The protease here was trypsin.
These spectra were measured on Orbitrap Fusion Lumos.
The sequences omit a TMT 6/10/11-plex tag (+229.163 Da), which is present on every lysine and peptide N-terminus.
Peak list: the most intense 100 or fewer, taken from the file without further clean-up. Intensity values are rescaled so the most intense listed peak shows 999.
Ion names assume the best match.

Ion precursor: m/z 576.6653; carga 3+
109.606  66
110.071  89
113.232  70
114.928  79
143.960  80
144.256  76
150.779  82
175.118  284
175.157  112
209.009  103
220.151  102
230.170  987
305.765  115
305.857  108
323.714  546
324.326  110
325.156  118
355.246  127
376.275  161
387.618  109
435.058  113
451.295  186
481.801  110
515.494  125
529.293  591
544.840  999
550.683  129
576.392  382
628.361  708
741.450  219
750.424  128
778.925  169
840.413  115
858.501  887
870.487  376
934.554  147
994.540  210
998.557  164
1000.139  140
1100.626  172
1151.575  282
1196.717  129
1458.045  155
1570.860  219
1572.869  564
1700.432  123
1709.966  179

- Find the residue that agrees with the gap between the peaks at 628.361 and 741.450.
  With a residue mass of 113.084, leucine or isoleucine (L/I) matches the gap of 113.089.

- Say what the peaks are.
  175.118 y1; 230.170 intact tag; 323.714 y3++; 529.293 b3; 628.361 b4; 741.450 b5; 858.501 y5; 870.487 b6; 1100.626 y7

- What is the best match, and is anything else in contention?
  NGQVIEPDKNR [99%]